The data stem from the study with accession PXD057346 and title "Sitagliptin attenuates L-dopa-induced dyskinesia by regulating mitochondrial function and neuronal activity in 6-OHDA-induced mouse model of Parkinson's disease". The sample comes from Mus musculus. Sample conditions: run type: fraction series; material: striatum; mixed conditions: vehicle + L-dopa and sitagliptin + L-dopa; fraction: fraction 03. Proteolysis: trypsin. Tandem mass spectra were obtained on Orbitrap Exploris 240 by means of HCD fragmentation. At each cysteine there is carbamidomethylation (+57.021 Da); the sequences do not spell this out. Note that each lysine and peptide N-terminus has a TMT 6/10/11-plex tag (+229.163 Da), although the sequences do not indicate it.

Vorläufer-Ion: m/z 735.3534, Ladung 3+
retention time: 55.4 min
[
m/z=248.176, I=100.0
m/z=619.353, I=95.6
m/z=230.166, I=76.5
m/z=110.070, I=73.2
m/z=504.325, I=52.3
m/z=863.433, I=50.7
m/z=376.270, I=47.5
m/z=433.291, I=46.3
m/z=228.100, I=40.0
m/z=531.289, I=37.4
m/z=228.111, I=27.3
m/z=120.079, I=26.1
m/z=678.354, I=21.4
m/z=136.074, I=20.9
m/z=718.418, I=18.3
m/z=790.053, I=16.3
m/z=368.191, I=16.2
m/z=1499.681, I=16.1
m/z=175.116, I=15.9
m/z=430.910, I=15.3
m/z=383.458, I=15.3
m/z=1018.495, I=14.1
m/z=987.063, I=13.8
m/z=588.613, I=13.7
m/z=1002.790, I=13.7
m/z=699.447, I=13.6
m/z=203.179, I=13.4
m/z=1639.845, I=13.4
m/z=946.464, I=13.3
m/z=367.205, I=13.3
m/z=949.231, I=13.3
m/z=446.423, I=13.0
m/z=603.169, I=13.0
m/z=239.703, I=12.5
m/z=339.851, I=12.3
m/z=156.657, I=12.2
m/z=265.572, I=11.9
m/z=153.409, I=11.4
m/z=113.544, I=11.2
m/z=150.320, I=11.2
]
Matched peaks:
ion	m/z
imm(F)	120.079
cleaved tag	230.166
y1+	376.270
y2+	433.291
y3+	504.325
b3+	531.289
y4+	619.353
b4+	678.354
y5+	718.418
b6+	863.433
b7-CH4SO+	946.464
y8-H2O+	1018.495
Suggested sequence: VSDFGQM[+15.9949]ASGM[+15.9949]NVDAGK (prob. 99%)
PTMs: oxidation on M7 and oxidation on M11
Chemical formula: C86[13C]8H152N22[15N]2O32S2
Theoretical neutral mass: 2203.0655 Da
Precursor mass error: -12.3 ppm
Explained intensity: 47%
Cleavages seen: 8 of 16
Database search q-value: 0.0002
Protein match: Microtubule-associated protein 2 (Map2, P20357)
Order not shown by the fragments: V1-D3, G5-Q6, M7-N12